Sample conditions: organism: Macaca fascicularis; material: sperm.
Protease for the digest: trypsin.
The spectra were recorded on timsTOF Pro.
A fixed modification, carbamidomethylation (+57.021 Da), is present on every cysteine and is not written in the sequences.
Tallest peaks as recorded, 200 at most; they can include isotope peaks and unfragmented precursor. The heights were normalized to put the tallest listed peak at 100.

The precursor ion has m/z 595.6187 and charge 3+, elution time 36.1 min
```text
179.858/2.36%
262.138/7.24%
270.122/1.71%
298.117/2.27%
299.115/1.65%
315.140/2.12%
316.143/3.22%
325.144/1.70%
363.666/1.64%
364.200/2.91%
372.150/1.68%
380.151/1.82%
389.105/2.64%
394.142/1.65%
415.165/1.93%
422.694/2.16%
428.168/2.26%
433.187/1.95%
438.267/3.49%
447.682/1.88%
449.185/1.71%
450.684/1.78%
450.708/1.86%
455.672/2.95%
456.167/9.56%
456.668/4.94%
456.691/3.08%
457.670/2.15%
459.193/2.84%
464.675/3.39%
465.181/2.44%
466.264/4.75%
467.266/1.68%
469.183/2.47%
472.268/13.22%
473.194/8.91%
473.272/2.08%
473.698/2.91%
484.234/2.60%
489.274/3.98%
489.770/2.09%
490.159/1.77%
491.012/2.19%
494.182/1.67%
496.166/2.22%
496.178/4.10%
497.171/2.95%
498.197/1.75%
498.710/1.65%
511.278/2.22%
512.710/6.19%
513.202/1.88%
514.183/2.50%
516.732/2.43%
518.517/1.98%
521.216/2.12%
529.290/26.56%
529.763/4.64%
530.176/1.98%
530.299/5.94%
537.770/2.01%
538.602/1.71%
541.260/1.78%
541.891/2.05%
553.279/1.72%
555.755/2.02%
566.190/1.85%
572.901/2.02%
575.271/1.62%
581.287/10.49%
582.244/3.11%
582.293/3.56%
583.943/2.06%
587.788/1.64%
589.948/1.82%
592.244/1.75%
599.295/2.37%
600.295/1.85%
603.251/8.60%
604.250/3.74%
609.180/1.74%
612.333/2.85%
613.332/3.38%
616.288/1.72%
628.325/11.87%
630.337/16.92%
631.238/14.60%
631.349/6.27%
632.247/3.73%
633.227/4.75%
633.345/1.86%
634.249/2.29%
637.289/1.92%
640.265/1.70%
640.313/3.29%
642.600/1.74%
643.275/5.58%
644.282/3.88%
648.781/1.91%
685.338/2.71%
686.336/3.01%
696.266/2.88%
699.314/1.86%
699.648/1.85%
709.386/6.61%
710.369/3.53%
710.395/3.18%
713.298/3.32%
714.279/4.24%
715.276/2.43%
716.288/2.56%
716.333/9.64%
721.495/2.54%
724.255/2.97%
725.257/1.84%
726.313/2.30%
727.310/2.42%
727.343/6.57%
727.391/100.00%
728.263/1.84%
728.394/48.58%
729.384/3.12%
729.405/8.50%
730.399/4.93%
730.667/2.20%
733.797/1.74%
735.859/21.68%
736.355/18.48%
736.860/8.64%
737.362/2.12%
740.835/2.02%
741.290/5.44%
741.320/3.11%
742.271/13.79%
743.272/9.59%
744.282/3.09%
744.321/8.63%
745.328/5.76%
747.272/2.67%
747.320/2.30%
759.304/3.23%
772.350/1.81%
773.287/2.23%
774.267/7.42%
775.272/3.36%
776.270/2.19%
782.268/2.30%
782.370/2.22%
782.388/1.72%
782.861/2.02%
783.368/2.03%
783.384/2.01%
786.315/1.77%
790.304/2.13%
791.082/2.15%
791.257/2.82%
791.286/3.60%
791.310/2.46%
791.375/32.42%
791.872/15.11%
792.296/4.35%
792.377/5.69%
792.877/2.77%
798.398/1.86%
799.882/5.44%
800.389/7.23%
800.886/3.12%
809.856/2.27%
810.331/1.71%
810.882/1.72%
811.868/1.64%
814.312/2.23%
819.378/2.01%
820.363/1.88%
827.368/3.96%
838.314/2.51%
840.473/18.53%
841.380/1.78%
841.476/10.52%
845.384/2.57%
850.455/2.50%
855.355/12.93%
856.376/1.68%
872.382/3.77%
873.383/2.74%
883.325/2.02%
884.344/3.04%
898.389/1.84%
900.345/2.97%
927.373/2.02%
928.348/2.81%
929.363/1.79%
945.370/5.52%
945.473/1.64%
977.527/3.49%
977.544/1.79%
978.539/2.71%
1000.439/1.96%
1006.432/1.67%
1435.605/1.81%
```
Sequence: WQTDYNHLPTGPLDK
ID confidence: firm
Next best: none close
Modified residues: none
Theoretical neutral mass: 1783.8529 Da
Mass error: -10.5 ppm
Bonds covered: 10 of 14
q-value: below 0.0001
Observed mass: 1783.834 Da
Fragment matches: y7 = 727.39; y7+i = 728.39; y14-NH3^2 = 791.38; y5 = 529.29; y13^2 = 735.86; y8 = 840.47; y13^2+i = 736.36; y6 = 630.34; y14-NH3^2+i = 791.87; y4 = 472.27; y8+i = 841.48; PTGPLD internal = 581.29; b7^2 = 473.19; y13^2+2i = 736.86; y2 = 262.14; y14^2+i = 800.39; y7-H2O = 709.39; y13-NH3^2 = 727.34; y5+i = 530.30; y14-NH3^2+2i = 792.38; b7 = 945.37; y14^2 = 799.88; PTGPL internal = 466.26; y9^2 = 489.27; PTGPLD internal+i = 582.29; y7-NH3 = 710.37; y9 = 977.53; b7-NH3^2 = 464.68; y7-H2O+i = 710.40; y14^2+2i = 800.89; y7^2 = 364.20; b7^2+i = 473.70; y6-H2O = 612.33; b7-NH3 = 928.35; y14-NH3^2+3i = 792.88; y12^2 = 685.34; y9+i = 978.54; b4-NH3 = 514.18; b6-NH3 = 791.31; b7-NH3^2+i = 465.18; b2-NH3 = 298.12; y5-H2O = 511.28; b6-H2O = 790.30; b2 = 315.14; b8-NH3^2 = 521.22; y13^2+3i = 737.36; y4+i = 473.27; b7-H2O = 927.37; y10-NH3^2 = 537.77; YNH internal = 415.17; b11-NH3^2 = 648.78; b4-H2O = 513.20; precursor-NH3^3 = 589.95; b14-H2O^2 = 810.88; PTGPL internal+i = 467.27; TDYN internal = 494.18